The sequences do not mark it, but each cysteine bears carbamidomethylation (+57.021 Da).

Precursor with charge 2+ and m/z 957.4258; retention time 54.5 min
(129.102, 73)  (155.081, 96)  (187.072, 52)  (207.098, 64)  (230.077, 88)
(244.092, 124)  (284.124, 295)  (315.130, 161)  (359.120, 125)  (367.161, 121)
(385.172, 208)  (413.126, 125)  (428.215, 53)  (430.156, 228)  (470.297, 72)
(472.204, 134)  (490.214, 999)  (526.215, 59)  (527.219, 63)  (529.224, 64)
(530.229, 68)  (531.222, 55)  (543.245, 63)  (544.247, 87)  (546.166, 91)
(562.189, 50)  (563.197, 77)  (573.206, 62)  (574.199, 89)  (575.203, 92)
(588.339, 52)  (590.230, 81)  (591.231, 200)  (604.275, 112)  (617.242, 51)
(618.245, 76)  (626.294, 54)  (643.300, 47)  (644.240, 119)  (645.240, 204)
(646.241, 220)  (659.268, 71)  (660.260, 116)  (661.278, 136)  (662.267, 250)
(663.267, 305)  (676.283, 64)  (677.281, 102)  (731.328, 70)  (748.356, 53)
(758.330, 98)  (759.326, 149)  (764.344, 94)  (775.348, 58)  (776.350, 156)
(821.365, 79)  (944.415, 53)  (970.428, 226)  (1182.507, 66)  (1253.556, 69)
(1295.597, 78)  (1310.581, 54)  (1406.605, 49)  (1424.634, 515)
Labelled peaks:
207.098	y2 +TS
490.214	y5 +PGE
944.415	y9
1253.556	y12 +PPD
1310.581	y13 +G
604.275	b5
970.428	b9
1182.507	b11 +PD
1295.597	b12 +L
1424.634	b13 +E
472.204	y5-H2O
284.124	int(EPG)
367.161	int(GPPD)
385.172	int(PGET)
Matches:
  SKECVGPPDPDLEPGETS 0.90
Matched intensity: 37%
Cleavages seen: 7 of 17
Source protein: GRIP1-associated protein 1 (GRIPAP1, Q4V328)
Order not fixed by the main ion series: S1-V5, P7-D9, P10-D11, P14-E16, T17-S18

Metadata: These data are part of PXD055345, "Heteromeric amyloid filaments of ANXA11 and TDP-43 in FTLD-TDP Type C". Sample organism: Homo sapiens. Sample conditions: material: prefrontal cortex, sarkosyl-insoluble filament extract; clinical group: FTLD-TDP type C; extract: sarkosyl-insoluble, chymotrypsin digest; fraction: 1. Proteins were proteolysed with chymotrypsin. Mass spectrometer Q Exactive Plus, fragmentation HCD.